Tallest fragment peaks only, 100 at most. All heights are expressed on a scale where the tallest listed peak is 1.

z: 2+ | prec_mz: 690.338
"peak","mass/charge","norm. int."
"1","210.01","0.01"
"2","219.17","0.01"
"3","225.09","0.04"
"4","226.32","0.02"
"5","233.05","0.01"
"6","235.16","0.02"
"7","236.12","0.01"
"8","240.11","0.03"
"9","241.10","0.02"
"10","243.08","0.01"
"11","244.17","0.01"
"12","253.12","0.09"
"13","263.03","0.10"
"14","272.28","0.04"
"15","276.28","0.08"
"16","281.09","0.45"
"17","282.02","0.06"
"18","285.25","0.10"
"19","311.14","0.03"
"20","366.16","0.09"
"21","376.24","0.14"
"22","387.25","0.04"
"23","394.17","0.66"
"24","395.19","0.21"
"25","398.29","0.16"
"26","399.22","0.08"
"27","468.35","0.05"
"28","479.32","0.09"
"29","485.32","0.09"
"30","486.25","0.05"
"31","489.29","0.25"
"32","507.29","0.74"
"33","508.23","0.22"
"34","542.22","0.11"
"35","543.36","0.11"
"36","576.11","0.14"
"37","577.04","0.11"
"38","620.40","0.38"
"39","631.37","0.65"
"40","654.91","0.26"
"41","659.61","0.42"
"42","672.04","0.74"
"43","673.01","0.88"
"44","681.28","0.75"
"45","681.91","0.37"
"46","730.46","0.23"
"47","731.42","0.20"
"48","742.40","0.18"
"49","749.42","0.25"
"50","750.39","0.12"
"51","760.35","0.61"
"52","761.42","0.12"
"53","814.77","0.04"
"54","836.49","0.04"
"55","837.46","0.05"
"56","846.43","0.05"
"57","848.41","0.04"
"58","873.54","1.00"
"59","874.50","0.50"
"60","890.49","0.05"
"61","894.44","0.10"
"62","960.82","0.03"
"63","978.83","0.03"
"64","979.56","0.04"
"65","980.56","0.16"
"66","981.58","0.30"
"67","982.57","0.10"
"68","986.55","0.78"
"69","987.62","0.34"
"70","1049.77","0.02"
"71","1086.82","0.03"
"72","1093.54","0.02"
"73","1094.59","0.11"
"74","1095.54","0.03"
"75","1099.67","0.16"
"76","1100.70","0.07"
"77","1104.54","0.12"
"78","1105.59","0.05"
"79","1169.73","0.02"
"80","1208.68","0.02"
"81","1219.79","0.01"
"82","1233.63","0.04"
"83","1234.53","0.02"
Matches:
1. (fo)-DHLIIEPEEEK, probability 0.60
Measured neutral mass: 1378.661 Da
Peaks accounted for: 873.54 y(7) | 986.55 y(8) | 681.28 precursor-H2O²⁺ | 507.29 b(4) | 394.17 b(3) | 631.37 y(5) | 760.35 y(6) | 874.50 y(7)+i | 281.09 b(2) | 620.40 b(5) | 987.62 y(8)+i | 489.29 b(4)-H2O | 749.42 b(6) | 508.23 b(4)+i | 395.19 b(3)+i | 742.40 y(6)-H2O | 1099.67 y(9) | 376.24 b(3)-H2O | 1104.54 b(9) | 761.42 y(6)+i | 750.39 b(6)+i | 263.03 b(2)-H2O | 253.12 a(2) | 479.32 a(4) | 366.16 a(3) | 276.28 y(2) | 1100.70 y(9)+i | 1105.59 b(9)+i | 846.43 b(7) | 387.25 y(3)-H2O | 1233.63 b(10) | 1234.53 b(10)+i

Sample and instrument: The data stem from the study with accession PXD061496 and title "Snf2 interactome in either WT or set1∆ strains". The sample originates from Saccharomyces cerevisiae. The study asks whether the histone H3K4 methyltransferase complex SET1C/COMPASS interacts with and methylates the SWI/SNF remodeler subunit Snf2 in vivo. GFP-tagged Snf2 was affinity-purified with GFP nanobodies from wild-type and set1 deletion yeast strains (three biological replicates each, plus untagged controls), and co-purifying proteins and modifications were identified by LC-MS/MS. Sample conditions: material: Snf2-GFP affinity purification; extract: GFP nanobody pull-down, in-gel trypsin digest. The protein sample was treated with trypsin for digestion. Recorded on Orbitrap Fusion. MS2 resolution: low (0.5 m/z tolerance).